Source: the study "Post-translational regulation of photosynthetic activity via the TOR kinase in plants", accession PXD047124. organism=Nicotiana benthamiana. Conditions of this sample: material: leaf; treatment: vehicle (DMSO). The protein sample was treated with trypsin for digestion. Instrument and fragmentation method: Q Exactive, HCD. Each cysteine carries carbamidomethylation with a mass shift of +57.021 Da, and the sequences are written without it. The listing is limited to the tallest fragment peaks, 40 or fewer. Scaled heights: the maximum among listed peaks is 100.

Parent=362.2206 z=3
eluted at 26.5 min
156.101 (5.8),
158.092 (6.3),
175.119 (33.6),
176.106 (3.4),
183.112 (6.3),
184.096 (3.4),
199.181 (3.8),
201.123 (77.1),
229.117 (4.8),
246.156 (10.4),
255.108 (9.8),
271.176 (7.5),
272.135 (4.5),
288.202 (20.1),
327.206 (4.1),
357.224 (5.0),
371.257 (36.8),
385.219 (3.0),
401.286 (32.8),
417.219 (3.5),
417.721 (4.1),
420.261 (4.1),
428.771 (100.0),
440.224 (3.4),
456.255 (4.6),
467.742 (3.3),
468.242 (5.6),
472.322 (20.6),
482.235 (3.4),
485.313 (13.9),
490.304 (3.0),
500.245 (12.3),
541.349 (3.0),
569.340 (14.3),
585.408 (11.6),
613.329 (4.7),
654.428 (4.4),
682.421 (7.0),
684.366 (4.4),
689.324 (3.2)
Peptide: DLDRLALIR [secure]
Modified residues: none; Molecular formula: C47H85N15O14; Theoretical neutral mass: 1083.6400 Da; Precursor error: -0.1 ppm; Cleavages seen: 8 of 8; Measured neutral mass: 1083.640 Da; Order not shown by the fragments: none
Ion assignments:
156.101 (5.8) <unassigned>,
158.092 (6.3) <y1-NH3>,
175.119 (33.6) <y1>,
176.106 (3.4) <unassigned>,
183.112 (6.3) <unassigned>,
184.096 (3.4) <unassigned>,
199.181 (3.8) <unassigned>,
201.123 (77.1) <a2>,
229.117 (4.8) <b2>,
246.156 (10.4) <unassigned>,
255.108 (9.8) <unassigned>,
271.176 (7.5) <y2-NH3>,
272.135 (4.5) <int. DR>,
288.202 (20.1) <y2>,
327.206 (4.1) <unassigned>,
357.224 (5.0) <unassigned>,
371.257 (36.8) <y6^2+>,
385.219 (3.0) <int. LDR>,
401.286 (32.8) <y3>,
417.219 (3.5) <unassigned>,
417.721 (4.1) <unassigned>,
420.261 (4.1) <y7-NH3^2+>,
428.771 (100.0) <y7^2+>,
440.224 (3.4) <unassigned>,
456.255 (4.6) <int. DRLA>,
467.742 (3.3) <unassigned>,
468.242 (5.6) <unassigned>,
472.322 (20.6) <y4>,
482.235 (3.4) <b4-H2O>,
485.313 (13.9) <y8^2+>,
490.304 (3.0) <unassigned>,
500.245 (12.3) <b4>,
541.349 (3.0) <unassigned>,
569.340 (14.3) <unassigned>,
585.408 (11.6) <y5>,
613.329 (4.7) <b5>,
654.428 (4.4) <unassigned>,
682.421 (7.0) <unassigned>,
684.366 (4.4) <b6>,
689.324 (3.2) <unassigned>